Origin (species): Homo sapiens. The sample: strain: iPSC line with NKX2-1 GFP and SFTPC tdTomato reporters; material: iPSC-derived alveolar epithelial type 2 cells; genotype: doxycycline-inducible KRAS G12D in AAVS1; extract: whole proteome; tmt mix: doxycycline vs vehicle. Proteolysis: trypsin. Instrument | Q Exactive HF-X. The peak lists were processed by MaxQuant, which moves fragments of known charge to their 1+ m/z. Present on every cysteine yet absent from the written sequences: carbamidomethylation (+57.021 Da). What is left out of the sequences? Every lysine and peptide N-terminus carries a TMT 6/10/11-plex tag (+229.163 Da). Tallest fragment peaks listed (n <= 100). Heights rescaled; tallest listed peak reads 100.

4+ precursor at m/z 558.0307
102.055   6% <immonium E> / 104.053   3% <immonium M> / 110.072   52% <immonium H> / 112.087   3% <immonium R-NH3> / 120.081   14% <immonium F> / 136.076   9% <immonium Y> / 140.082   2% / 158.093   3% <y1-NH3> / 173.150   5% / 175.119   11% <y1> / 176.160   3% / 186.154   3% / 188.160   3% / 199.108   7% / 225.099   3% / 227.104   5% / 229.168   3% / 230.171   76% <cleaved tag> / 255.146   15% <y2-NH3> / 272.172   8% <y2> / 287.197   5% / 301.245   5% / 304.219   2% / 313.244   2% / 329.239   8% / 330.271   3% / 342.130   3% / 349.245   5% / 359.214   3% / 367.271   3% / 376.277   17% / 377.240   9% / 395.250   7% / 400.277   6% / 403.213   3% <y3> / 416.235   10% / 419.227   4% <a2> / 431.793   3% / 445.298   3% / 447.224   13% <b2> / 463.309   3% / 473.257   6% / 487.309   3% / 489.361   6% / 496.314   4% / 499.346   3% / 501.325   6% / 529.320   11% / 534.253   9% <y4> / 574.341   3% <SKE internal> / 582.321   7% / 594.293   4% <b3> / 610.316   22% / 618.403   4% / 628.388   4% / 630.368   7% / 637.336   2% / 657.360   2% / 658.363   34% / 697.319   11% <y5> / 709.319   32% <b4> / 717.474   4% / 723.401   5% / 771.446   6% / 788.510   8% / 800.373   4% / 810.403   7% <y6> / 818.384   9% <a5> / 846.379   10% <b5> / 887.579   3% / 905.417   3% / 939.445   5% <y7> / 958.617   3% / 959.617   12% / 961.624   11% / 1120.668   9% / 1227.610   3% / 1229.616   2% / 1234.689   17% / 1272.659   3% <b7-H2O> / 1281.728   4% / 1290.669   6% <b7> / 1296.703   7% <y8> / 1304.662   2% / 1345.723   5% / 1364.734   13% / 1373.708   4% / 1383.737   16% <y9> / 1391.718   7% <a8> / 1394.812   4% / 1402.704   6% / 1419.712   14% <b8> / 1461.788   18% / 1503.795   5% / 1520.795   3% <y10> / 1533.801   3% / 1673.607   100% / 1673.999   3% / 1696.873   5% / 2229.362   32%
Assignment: GCFDHSKELYMMPR (confidence 99%)
Calculated mass: 2228.0946 Da | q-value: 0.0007